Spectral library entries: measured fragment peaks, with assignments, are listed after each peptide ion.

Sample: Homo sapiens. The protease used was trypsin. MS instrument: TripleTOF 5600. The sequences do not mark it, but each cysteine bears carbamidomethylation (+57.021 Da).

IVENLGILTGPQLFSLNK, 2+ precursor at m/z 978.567
86.097/407 = imm(L/I)
129.105/271 = y1-H2O
136.076/316
185.165/386 = a2
204.134/323
213.158/407 = b2
226.122/366
228.136/363
229.116/321
229.132/316
230.115/271
244.096/321
244.113/295
245.105/238
261.164/316
270.139/250
285.157/321 = internal NLG
301.187/271
301.203/366
315.177/340
343.169/501
351.164/329
371.171/361
424.252/267
444.194/276
456.251/411 = b4
461.258/271
461.282/546 = y4
480.270/296
482.258/283
499.295/271
510.263/317
513.281/457
524.315/420
527.294/456
541.267/284
552.291/227
555.277/272
569.338/283 = b5
573.306/271 = internal PQLFS
593.360/250
598.349/273
606.352/239
608.344/361 = y5
609.347/454 = y11 2+
626.339/316 = b6
626.375/244
721.434/587 = y6
739.460/238
782.364/295
929.525/284 = y8-NH3
946.562/271
986.546/283 = y9-NH3
1003.571/999 = y9
1004.603/271
1104.625/781 = y10
1105.598/238
1200.705/238
1217.677/984 = y11
1217.723/546
1387.785/587 = y13
1387.872/272
1388.814/271
1441.705/238
P(correct): 0.99